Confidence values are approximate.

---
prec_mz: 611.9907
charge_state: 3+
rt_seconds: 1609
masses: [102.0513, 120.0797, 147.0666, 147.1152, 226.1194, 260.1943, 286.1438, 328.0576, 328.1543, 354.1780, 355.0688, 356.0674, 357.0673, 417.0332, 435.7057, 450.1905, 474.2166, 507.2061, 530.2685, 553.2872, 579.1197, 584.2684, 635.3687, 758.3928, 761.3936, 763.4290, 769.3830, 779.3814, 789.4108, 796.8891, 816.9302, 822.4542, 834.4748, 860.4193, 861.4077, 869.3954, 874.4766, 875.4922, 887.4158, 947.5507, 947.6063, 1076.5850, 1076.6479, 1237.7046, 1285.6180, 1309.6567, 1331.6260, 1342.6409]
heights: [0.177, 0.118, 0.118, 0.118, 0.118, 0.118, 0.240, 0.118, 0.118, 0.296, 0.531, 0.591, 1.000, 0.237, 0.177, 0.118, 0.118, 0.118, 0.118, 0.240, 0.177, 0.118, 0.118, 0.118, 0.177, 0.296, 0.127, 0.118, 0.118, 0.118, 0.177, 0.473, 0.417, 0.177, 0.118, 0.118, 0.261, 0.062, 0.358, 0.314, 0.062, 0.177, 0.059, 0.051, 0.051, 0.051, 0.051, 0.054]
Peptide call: TTTPQQTEIAQDIFLK
How sure: 90%
Modifications: none
Chemical formula: C81H132N20O28
Cleavages seen: 7 of 15
Annotated peaks: {"147.1152": "y1", "260.1943": "y2", "635.3687": "y5", "763.4290": "y6", "834.4748": "y7", "947.5507": "y8", "1076.5850": "y9", "887.4158": "b8", "286.1438": "b3-H2O", "869.3954": "b8-H2O", "120.0797": "imm F"}

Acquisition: Recorded for this sample: organism: Schwanniomyces etchellsii; strain: CECT 11406; material: yeast cells. Protease: trypsin. Run on TripleTOF 6600+.